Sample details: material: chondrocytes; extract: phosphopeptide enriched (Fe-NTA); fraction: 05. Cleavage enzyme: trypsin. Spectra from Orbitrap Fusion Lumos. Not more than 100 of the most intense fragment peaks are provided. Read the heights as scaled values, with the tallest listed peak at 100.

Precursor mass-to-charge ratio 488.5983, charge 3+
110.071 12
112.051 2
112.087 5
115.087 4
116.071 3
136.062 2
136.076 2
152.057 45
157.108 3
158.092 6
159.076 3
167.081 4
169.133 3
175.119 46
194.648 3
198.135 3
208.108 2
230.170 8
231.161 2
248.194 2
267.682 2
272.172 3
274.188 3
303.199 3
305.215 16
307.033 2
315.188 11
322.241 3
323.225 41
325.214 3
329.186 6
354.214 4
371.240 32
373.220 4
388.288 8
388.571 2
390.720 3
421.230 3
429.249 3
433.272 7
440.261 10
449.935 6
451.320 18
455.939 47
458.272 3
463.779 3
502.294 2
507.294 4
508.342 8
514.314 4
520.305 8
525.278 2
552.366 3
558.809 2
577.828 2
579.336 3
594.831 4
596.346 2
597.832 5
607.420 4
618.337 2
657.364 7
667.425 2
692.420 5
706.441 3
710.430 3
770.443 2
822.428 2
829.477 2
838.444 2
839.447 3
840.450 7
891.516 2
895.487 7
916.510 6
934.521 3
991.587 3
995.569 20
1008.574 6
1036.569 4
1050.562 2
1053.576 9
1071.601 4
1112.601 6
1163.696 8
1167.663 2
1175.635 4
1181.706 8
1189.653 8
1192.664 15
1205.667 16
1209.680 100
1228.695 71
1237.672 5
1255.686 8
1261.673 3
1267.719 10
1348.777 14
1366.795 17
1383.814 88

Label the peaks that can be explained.
175.119 y(1) +R; 274.188 y(2) +V; 371.240 y(3) +P; 433.272 b(1) +(+304.21)-Q; 520.305 b(2) +S; 657.364 b(3) +H; 329.186 b(3)^2; 770.443 b(4) +L; 463.779 b(5)^2 +R; 157.108 y(1)-H2O; 158.092 y(1)-NH3; 354.214 y(3)-NH3; 440.261 y(4)-H3PO4; 502.294 b(2)-H2O; 995.569 b(6)-H3PO4; 596.346 b(8)-H3PO4^2; 455.939 p-H3PO4^3; 110.071 Imm-H; 112.087 Imm-R-NH3; 305.215 intact tag

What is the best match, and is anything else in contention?
(+304.21)-QSHLRS(+79.97)PVR [99%]

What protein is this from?
Mitotic deacetylase associated SANT domain protein (Mideas, E9Q2I4), residues 623 to 631.

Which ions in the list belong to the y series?
y1, y2 and y3.

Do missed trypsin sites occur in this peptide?
1, on the C-terminal side of R5.

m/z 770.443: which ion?
mz=770.443; ion=b(4); description=the first 4 residues (QSHL), charge 1+